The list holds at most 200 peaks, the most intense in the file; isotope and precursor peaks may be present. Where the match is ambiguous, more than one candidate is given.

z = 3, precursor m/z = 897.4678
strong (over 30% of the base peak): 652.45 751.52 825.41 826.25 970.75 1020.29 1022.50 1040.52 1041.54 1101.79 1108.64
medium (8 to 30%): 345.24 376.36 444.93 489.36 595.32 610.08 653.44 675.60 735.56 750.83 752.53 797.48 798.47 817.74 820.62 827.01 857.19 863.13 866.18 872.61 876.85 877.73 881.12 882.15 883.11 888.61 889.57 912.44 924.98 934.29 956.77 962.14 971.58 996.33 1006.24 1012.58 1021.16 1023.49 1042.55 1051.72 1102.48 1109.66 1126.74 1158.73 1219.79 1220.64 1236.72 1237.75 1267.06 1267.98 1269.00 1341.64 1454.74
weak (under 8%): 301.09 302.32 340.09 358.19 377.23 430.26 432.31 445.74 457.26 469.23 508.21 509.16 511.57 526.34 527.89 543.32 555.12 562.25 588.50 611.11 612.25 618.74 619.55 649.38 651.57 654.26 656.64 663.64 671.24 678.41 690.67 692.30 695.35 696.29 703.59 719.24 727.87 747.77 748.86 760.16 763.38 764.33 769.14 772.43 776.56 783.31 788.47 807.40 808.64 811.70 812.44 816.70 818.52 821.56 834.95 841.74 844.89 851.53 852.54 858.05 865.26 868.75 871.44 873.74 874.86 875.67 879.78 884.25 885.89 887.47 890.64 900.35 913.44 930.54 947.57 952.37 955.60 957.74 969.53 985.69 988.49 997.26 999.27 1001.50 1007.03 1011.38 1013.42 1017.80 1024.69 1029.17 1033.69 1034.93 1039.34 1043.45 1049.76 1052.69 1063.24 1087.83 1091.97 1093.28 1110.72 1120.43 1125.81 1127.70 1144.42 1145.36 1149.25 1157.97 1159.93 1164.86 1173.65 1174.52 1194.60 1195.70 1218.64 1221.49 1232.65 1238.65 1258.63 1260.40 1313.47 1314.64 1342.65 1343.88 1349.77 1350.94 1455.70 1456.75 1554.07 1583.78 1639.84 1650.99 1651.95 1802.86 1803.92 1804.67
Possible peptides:
* (tmt)-DYSTESQPGFIQGYHVYLK(tmt) (confidence 99%)
Modified residues: a TMT 6/10/11-plex tag on the N-terminus and a TMT 6/10/11-plex tag on K19; Backbone bonds with an ion: 17 of 18; Neutral mass: 2689.382 Da
Peak assignments:
mz,ion
376.36,y1
489.36,y2
652.45,y3
751.52,y4
888.61,y5
444.93,y5++
1051.72,y6
1108.64,y7
1236.72,y8
1349.77,y9
675.60,y9++
1650.99,y12
826.25,y12++
1173.65,y18++
345.24,b1
508.21,b2
595.32,b3
696.29,b4
825.41,b5
912.44,b6
1040.52,b7
1194.60,b9
1341.64,b10
1454.74,b11
1639.84,b13
820.62,b13++
1802.86,b14
970.75,b15++
1020.29,b16++
1101.79,b17++
807.40,b5-H2O
1022.50,b7-H2O
377.23,y1 M+1
653.44,y3 M+1
752.53,y4 M+1
889.57,y5 M+1
913.44,b6 M+1
1041.54,b7 M+1
1052.69,y6 M+1
1109.66,y7 M+1
1195.70,b9 M+1
1237.75,y8 M+1
1342.65,b10 M+1
1350.94,y9 M+1
1455.70,b11 M+1

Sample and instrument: The sample derives from Homo sapiens. The peptides come from proteins digested with trypsin. Run on Orbitrap Fusion, fragmented with CID. Fragment tolerance: 0.5 m/z.